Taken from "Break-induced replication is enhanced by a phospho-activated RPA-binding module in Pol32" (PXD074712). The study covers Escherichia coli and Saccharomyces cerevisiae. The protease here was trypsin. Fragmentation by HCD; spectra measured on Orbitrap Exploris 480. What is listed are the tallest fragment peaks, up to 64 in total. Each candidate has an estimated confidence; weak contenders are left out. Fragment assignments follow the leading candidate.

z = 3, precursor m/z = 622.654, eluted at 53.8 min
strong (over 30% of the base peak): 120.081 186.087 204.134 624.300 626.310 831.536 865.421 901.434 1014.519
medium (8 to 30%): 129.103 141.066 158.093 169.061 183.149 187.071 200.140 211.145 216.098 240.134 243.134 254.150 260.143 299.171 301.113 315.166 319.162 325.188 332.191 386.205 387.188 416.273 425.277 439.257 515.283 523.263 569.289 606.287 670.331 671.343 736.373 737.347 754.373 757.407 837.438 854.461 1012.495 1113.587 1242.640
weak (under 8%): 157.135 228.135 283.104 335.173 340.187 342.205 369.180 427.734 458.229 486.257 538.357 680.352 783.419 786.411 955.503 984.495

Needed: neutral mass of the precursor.
Mass (neutral) 1864.940 Da, computed as (m/z − 1.00728) × 3.

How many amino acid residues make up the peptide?
Length: 16 residues.

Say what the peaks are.
204.134 [y2], 319.162 [y3], 515.283 [y5], 757.407 [y7], 854.461 [y8], 427.734 [y8++], 340.187 [b5++], 736.373 [b6], 865.421 [b7], 1012.495 [b8], 129.103 [y1-H2O], 626.310 [y6-H2O], 837.438 [y8-NH3], 984.495 [y9-NH3], 369.180 [int(PVN[Deamidated]G)], 439.257 [int(LEPV)], 120.081 [Imm-F]

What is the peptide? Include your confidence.
RFDFLGEFPLEPVN[Deamidated]GK 98%

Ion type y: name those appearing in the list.
y2, y3, y5, y7 and y8.